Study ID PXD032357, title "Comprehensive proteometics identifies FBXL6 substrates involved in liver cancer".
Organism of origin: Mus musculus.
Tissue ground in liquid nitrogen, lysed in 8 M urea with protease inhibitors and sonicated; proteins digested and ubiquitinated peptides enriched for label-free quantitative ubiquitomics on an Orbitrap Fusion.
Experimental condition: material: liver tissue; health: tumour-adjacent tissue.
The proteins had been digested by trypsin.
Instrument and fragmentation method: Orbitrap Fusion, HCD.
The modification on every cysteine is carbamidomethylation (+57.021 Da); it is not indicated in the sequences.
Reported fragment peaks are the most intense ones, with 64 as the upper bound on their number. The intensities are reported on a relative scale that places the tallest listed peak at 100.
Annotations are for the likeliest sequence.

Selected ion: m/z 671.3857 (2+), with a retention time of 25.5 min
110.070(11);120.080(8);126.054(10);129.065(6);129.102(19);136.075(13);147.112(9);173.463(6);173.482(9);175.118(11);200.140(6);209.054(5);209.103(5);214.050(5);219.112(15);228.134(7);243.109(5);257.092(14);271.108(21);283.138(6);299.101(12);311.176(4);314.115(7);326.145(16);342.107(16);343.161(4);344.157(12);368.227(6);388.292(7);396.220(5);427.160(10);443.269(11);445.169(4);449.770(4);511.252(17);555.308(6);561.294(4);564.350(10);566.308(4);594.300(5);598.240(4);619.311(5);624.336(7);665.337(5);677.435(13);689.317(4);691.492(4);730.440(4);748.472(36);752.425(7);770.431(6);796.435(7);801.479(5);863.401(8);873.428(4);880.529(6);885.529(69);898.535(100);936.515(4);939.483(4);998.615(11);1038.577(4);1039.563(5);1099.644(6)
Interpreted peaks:
immonium H	110.070
b2	129.065
immonium Y	136.075
y1	175.118
b3	243.109
b4-18	326.145
b4	344.157
y7^2	443.269
y4	564.350
a6	566.308
b6	594.300
b7	665.337
y5	677.435
y6	748.472
y7	885.529
y8	998.615
Ranked matches:
1. AGNTIHAILLYR: almost certain, 99%
Modifications: none; Formula: C61H100N18O16; Calculated monoisotopic mass: 1340.7565 Da; Explained intensity: 35%; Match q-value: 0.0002; Protein: Carnitine O-palmitoyltransferase 1, liver isoform (Cpt1a, P97742); Measured neutral mass: 1340.757 Da; Order taken from the database: A1-G2, L9-Y11